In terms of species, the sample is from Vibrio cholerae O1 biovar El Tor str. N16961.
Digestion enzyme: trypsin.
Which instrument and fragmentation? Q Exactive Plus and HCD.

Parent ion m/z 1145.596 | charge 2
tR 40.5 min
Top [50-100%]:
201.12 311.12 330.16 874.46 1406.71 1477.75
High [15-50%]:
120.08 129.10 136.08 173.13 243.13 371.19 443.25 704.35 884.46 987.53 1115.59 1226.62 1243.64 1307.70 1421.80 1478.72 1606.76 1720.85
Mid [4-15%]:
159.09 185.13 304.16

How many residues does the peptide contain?
20 residues in total.

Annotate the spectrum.
874.46,y8
330.16,b3
201.12,b2
1406.71,y12
1477.75,y13
136.08,imm(Y)
987.53,y9
1115.59,y10
1243.64,y11
1606.76,y14
173.13,a2
704.35,y6
884.46,b8
1226.62,y11-NH3
443.25,b4
371.19,internal EIQ
243.13,internal LE
304.16,y2
185.13,internal AI

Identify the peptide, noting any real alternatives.
  SLEIQLEAYQQLGLTDAIER, firm, 99%